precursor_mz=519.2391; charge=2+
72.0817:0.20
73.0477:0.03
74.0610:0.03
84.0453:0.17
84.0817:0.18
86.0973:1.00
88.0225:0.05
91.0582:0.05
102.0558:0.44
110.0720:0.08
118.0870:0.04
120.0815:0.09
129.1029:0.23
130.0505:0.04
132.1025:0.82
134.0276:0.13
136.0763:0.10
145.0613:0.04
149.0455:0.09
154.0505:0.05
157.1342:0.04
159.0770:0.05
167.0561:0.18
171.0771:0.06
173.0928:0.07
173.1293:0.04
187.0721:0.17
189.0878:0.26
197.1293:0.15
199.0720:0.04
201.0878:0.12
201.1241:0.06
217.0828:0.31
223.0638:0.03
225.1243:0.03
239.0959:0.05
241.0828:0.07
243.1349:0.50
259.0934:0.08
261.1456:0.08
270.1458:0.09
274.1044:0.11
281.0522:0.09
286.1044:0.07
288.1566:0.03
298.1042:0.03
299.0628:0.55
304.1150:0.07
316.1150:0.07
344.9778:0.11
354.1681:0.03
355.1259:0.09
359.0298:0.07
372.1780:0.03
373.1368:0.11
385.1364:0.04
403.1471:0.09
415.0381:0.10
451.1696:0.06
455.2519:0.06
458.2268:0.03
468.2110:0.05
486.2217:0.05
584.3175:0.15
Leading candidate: SESSLSGEEL
Assignment confidence: highly likely
Calculated mass: 1036.4560 Da
Precursor mass error: +7.3 ppm
Bonds covered: 4 of 9
Order not fixed by the main ion series: S1-E2, S4-E8
Peak assignments:
84.0453  imm(E-H2O)
86.0973  imm(L/I)
102.0558  imm(E)
132.1025  y1
189.0878  a2
199.0720  b2-H2O
217.0828  b2
243.1349  y2-H2O
261.1456  y2
270.1458  int(SSL-H2O)
274.1044  int(SGE)
286.1044  b3-H2O
288.1566  int(SSL)
298.1042  int(GEE-H2O)
304.1150  b3
316.1150  int(GEE)
372.1780  y3-H2O
373.1368  b4-H2O
403.1471  int(SGEE)
486.2217  b5-H2O

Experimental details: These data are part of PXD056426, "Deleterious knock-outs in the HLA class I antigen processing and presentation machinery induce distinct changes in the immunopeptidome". The sample analysed here came from Homo sapiens. The sample: strain: HAP1; material: cultured cells; extract: HLA class I immunopeptides (W6/32 immunoprecipitation). The peptides were not produced by a protease digestion step. MS instrument: Q Exactive HF | fragmentation: HCD.